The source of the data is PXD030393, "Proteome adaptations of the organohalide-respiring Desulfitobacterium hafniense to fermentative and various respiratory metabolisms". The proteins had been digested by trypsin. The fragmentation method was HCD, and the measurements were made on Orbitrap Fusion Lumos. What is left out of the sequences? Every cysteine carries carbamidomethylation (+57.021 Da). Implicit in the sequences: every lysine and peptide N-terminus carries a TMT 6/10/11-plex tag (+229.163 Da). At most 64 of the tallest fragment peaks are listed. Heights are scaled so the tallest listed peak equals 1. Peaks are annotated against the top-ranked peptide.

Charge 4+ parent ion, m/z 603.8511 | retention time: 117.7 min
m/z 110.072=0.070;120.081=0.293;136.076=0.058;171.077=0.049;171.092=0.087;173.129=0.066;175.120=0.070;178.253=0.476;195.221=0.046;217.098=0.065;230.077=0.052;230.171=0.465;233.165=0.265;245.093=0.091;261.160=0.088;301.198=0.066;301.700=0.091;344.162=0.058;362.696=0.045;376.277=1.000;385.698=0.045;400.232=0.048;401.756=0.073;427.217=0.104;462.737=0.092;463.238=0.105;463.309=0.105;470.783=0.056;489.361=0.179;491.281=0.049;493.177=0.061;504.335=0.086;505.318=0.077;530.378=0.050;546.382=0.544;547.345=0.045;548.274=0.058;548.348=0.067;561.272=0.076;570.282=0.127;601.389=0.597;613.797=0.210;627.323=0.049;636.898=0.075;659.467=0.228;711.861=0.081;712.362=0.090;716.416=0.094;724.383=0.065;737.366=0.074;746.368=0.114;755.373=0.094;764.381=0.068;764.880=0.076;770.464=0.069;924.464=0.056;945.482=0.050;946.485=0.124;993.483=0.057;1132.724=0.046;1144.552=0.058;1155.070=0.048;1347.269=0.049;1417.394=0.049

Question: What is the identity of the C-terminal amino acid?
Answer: Lysine (K)

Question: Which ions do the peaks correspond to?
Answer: {"376.277": "y1 +K", "489.361": "y2 +L", "546.382": "y3 +G", "659.467": "y4 +L", "724.383": "b4", "362.696": "b4^2+", "427.217": "b5^2+ +E", "924.464": "b6 +A", "462.737": "b6^2+", "570.282": "b8^2+ +SQ", "613.797": "b9^2+ +S", "764.381": "b12^2+ +LTS", "993.483": "b7-H2O", "561.272": "b8-H2O^2+", "711.861": "b11-H2O^2+", "755.373": "b12-H2O^2+", "110.072": "imm(H)", "230.171": "whole tag", "463.238": "b6^2+ M+1", "712.362": "b11-H2O^2+ M+1", "764.880": "b12^2+ M+1"}

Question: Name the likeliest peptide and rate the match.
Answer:
1) ELHDEASQSLTSLILGLK [99%]

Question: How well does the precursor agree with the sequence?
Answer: The theoretical value, m/z 603.8492, yields a relative error of +3.1 ppm.

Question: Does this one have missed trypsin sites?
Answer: None present.

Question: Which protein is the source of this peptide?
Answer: histidine kinase (Dhaf_1231, B8G173), residues 286 to 303.